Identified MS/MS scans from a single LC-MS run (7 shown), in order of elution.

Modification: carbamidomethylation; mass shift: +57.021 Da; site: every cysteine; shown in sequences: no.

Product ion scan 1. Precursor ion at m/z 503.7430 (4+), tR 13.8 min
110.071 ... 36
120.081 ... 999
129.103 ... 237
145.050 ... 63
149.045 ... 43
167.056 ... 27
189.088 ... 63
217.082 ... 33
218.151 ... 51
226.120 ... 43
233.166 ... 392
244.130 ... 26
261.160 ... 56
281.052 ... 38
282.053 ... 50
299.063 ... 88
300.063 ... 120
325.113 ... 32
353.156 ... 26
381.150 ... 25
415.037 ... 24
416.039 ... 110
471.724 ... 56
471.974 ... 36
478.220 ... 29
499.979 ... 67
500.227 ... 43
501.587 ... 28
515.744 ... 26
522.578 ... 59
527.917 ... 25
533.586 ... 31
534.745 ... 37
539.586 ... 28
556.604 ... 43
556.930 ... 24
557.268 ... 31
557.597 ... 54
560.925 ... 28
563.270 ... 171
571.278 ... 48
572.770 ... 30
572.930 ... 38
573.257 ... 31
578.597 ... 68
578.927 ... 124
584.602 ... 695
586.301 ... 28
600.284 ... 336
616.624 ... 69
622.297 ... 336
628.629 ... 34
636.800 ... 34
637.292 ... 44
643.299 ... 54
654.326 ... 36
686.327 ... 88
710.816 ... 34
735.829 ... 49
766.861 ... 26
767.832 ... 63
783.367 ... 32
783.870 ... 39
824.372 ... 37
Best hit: FLGEGHHRVQENQM[Oxidation]DKA
Probability correct: 90%
Modifications: oxidation on M14
Elemental formula: C84H130N28O28S
Theoretical neutral mass: 2010.9330 Da
Protein match: Secretogranin-1 (CHGB, P05060)
Position in protein: 440-456
Neutral mass: 2010.943 Da
Residues the ladder does not order: G3-E4, G5-H6, H7-D15, K16-A17
Marked peaks: y2 +KA = 218.151; y11(2+) = 686.327; y13(2+) +GH = 783.367; y13(3+) = 522.578; y15(3+) +GE = 584.602; y16(3+) +L = 622.297; b2 +FL = 261.160; y11-CH4SO(2+) = 654.326; a2 = 233.166; DK internal = 244.130; GEGH internal = 381.150; imm H = 110.071; imm F = 120.081; y13(2+) iso1 = 783.870

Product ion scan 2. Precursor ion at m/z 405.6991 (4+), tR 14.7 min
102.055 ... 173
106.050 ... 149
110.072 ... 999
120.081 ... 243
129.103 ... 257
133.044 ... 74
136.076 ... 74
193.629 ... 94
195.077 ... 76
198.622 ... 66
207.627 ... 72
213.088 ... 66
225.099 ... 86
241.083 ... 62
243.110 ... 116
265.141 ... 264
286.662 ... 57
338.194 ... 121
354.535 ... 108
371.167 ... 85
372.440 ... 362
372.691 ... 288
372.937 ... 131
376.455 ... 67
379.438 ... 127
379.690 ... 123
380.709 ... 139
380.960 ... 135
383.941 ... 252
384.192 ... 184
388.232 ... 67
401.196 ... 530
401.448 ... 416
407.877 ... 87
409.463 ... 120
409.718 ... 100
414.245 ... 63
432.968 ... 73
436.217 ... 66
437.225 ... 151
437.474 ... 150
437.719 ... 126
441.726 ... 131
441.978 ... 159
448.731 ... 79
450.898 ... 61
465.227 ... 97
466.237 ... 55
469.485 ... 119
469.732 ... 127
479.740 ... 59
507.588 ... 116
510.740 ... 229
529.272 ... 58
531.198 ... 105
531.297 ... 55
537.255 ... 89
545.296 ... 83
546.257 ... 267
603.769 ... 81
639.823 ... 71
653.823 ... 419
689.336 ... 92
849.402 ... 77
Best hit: RKEDAGRYLCGAHS
Probability correct: 99%
Modifications: only the fixed ones
Elemental formula: C66H106N24O22S
Theoretical neutral mass: 1618.7634 Da
Protein match: Polymeric immunoglobulin receptor (PIGR, P01833)
Position in protein: 316-329
Neutral mass: 1618.767 Da
Residues the ladder does not order: R1-E3, G6-L9
Marked peaks: y1 +S = 106.050; y2 +H = 243.110; y4 +GA = 371.167; y5 +C = 531.198; y9(2+) = 510.740; y10(2+) +A = 546.257; y11(2+) +D = 603.769; b3 +RKE = 414.245; b3(2+) = 207.627; b4 +D = 529.272; b4(2+) = 265.141; b9(2+) = 545.296; b11(2+) +CG = 653.823; b11(3+) = 436.217; b12(2+) +A = 689.336; y2-H2O = 225.099; y10-H2O(2+) = 537.255; b3-H2O(2+) = 198.622; b8-H2O(2+) = 479.740; parent-H2O(4+) = 401.196; parent-NH3(4+) = 401.448; imm E = 102.055; imm H = 110.072; imm C(cam) = 133.044; imm Y = 136.076

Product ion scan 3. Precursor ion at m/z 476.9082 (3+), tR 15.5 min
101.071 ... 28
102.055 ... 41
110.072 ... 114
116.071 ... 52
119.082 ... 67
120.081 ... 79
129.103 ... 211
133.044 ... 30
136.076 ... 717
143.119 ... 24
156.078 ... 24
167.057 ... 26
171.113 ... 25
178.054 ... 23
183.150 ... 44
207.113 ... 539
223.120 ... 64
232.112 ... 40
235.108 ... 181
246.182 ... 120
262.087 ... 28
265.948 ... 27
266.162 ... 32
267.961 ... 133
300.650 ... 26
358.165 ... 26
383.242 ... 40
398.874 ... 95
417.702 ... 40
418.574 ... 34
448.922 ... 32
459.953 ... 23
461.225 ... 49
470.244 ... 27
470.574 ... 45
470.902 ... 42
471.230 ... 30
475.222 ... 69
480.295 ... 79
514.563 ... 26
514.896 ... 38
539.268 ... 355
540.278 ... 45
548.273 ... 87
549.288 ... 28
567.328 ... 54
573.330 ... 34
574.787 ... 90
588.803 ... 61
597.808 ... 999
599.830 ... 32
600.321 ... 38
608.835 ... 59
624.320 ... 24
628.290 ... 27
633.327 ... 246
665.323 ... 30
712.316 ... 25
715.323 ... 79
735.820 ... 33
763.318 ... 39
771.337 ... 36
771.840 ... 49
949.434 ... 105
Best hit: YAPRDCVSPHKV
Probability correct: 99%
Modifications: only the fixed ones
Elemental formula: C62H97N19O18S
Theoretical neutral mass: 1427.6980 Da
Protein match: Beta-1,4-galactosyltransferase 1 (B4GALT1, P15291)
Position in protein: 167-178
Neutral mass: 1427.703 Da
Residues the ladder does not order: D5-C6, K11-V12
Marked peaks: y2 +KV = 246.182; y3 +H = 383.242; y4 +P = 480.295; y5 +S = 567.328; y8(2+) +DCV = 471.230; y9(2+) +R = 549.288; y10(2+) +P = 597.808; y10(3+) = 398.874; y11(2+) +A = 633.327; b2 +YA = 235.108; b6 = 763.318; y9-H2O(2+) = 540.278; y10-H2O(2+) = 588.803; y11-H2O(2+) = 624.320; a2 = 207.113; parent-H2O(3+) = 470.902; HK internal = 266.162; PRDCV internal = 628.290; PRDCVS internal = 715.323; imm H = 110.072; imm C(cam) = 133.044; imm Y = 136.076

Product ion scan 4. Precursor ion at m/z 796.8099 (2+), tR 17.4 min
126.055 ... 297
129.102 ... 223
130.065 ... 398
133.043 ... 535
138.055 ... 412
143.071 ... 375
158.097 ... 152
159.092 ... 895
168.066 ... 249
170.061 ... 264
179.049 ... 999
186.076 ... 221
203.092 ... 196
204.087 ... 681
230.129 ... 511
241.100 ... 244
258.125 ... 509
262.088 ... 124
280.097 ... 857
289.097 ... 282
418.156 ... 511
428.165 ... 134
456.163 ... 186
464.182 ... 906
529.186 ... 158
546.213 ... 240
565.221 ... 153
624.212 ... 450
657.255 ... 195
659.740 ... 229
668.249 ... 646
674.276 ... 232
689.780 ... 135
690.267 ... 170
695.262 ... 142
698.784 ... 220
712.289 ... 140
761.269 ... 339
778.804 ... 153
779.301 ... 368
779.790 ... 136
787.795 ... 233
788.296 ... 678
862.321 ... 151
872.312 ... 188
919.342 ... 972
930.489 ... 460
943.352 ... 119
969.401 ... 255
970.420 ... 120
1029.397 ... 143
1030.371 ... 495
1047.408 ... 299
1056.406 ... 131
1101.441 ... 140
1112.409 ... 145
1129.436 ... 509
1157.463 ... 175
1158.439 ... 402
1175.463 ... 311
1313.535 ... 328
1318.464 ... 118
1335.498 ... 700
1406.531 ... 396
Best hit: WACQQGTHCPSTC
Probability correct: 99%
Modifications: only the fixed ones
Elemental formula: C63H93N21O22S3
Theoretical neutral mass: 1591.5966 Da
Protein match: Mucin-6 (MUC6, Q6W4X9)
Position in protein: 856-868
Neutral mass: 1591.605 Da
Residues the ladder does not order: P10-S11
Marked peaks: y1 +C = 179.049; y2 +T = 280.097; y4 +PS = 464.182; y5 +C = 624.212; y6 +H = 761.269; y7 +T = 862.321; y8 +G = 919.342; y9 +Q = 1047.408; y10 +Q = 1175.463; y11 +C = 1335.498; y11(2+) = 668.249; y12 +A = 1406.531; b2 +WA = 258.125; b3 +C = 418.156; b4 +Q = 546.213; b5 +Q = 674.276; b8 +GTH = 969.401; b9 +C = 1129.436; b9(2+) = 565.221; y2-H2O = 262.088; y9-H2O = 1029.397; y9-NH3 = 1030.371; y10-NH3 = 1158.439; y11-NH3 = 1318.464; y11-NH3(2+) = 659.740; y12-NH3(2+) = 695.262; b4-NH3 = 529.186; b9-NH3 = 1112.409; b12-H2O(2+) = 698.784; a2 = 230.129; a9 = 1101.441; parent-H2O(2+) = 787.795; parent-NH3(2+) = 788.296; CQ internal = 289.097; imm C(cam) = 133.043; imm W = 159.092

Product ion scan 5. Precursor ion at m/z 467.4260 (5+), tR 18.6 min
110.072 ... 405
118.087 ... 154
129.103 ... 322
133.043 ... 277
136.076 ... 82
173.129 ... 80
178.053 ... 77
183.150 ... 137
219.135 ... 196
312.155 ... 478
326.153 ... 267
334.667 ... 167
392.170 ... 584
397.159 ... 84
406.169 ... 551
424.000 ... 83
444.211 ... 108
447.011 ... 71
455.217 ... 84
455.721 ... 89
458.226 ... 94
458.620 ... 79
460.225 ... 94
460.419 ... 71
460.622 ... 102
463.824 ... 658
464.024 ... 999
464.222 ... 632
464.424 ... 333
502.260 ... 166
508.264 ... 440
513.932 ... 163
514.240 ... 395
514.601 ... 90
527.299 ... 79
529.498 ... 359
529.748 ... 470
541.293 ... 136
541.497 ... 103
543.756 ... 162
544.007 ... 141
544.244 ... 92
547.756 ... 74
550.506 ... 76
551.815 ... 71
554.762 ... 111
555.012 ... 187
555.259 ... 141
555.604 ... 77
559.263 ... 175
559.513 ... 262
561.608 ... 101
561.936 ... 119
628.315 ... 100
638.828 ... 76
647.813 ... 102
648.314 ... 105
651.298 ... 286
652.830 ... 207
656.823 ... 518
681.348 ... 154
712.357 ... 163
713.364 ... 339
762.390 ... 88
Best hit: ARNGDHCPLGPGRCCRLHTV
Probability correct: 90%
Modifications: only the fixed ones
Elemental formula: C93H153N37O28S3
Theoretical neutral mass: 2332.0848 Da
Protein match: Growth/differentiation factor 15 (GDF15, Q99988)
Position in protein: 197-216
Neutral mass: 2332.094 Da
Residues the ladder does not order: A1-D5, P11-H18
Marked peaks: y1 +V = 118.087; y2 +T = 219.135; y10(2+) = 628.315; y11(2+) +G = 656.823; y12(2+) +L = 713.364; y13(3+) +P = 508.264; y14(3+) +C = 561.608; b5 = 514.240; b6 +H = 651.298; b6(2+) = 326.153; b7(2+) +C = 406.169; y7-H2O(2+) = 464.222; y11-H2O(2+) = 647.813; y11-NH3(2+) = 648.314; b7-H2O(2+) = 397.159; parent-H2O(5+) = 463.824; parent-NH3(5+) = 464.024; imm H = 110.072; imm C(cam) = 133.043

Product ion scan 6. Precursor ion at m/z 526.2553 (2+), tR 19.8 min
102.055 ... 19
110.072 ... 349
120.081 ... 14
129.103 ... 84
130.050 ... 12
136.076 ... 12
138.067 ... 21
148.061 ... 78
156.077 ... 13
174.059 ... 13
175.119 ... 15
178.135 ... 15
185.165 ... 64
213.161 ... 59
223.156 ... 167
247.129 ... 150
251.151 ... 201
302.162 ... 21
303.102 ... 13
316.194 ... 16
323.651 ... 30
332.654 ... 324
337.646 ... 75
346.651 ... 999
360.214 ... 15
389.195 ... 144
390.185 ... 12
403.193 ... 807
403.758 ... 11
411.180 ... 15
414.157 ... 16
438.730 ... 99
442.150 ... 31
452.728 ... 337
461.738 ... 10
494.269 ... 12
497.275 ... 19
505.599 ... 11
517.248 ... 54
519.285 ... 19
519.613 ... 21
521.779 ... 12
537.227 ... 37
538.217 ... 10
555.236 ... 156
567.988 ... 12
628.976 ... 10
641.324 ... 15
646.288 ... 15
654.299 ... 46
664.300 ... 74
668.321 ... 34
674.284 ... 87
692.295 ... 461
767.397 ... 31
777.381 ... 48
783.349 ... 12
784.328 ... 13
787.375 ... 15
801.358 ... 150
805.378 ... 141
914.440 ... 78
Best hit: HLCGSHLVE
Probability correct: 99%
Modifications: only the fixed ones
Elemental formula: C44H70N14O14S
Theoretical neutral mass: 1050.4917 Da
Neutral mass: 1050.496 Da
Residues the ladder does not order: G4-S5
Marked peaks: y1 +E = 148.061; y2 +V = 247.129; y3 +L = 360.214; y4 +H = 497.275; y6 +GS = 641.324; y7 +C = 801.358; y8 +L = 914.440; b2 +HL = 251.151; b3 +C = 411.180; b5 +GS = 555.236; b6 +H = 692.295; b6(2+) = 346.651; b7 +L = 805.378; b7(2+) = 403.193; b8(2+) +V = 452.728; y1-H2O = 130.050; y7-H2O = 783.349; b5-H2O = 537.227; b6-H2O = 674.284; b6-H2O(2+) = 337.646; b7-H2O = 787.375; a2 = 223.156; a6 = 664.300; a7 = 777.381; parent-H2O(2+) = 517.248; LV-CO internal = 185.165; LV internal = 213.161; CGSH internal = 442.150; imm E = 102.055; imm H = 110.072

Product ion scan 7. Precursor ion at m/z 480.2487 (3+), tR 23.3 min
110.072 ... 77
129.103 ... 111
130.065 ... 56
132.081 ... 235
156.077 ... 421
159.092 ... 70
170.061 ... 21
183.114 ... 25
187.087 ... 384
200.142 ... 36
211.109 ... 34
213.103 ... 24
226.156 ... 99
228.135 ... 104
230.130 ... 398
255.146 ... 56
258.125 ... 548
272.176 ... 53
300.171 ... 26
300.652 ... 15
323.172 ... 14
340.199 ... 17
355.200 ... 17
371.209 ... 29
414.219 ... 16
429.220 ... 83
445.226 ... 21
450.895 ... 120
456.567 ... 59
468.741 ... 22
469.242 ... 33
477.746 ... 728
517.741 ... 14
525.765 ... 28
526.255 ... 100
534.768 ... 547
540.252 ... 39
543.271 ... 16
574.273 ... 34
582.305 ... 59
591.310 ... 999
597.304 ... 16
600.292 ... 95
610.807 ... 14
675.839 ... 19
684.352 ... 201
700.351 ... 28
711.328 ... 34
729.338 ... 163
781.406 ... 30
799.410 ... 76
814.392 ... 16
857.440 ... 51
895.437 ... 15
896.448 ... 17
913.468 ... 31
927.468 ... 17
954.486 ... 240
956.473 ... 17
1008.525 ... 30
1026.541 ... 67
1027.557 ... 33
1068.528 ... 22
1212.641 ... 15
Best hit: AWINPKEGCKVH
Probability correct: 99%
Modifications: only the fixed ones
Elemental formula: C64H99N19O17S
Theoretical neutral mass: 1437.7187 Da
Protein match: Retinoic acid receptor responder protein 1 (RARRES1, P49788)
Position in protein: 91-102
Neutral mass: 1437.724 Da
Residues the ladder does not order: C9-K10
Marked peaks: y1 +H = 156.077; y2 +V = 255.146; y4 +CK = 543.271; y5 +G = 600.292; y5(2+) = 300.652; y6 +E = 729.338; y7 +K = 857.440; y7(2+) = 429.220; y8 +P = 954.486; y8(2+) = 477.746; y9 +N = 1068.528; y9(2+) = 534.768; y10(2+) +I = 591.310; y11(2+) +W = 684.352; y11(3+) = 456.567; b2 +AW = 258.125; b3 +I = 371.209; b5 +NP = 582.305; y6-H2O = 711.328; y8-H2O(2+) = 468.741; y9-H2O(2+) = 525.765; y9-NH3(2+) = 526.255; y11-NH3(2+) = 675.839; a2 = 230.130; IN-CO internal = 200.142; PK internal = 226.156; IN internal = 228.135; WI-CO internal = 272.176; WI internal = 300.171; NPK internal = 340.199; PKE internal = 355.200; GCKV internal = 445.226; NPKE internal = 469.242; PKEGCK internal = 700.351; imm H = 110.072; imm W = 159.092

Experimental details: Material from Homo sapiens was analysed. The sample: genotype: wild type. Digestion: none; peptides measured without protease treatment. Spectra were acquired on Orbitrap Exploris 480.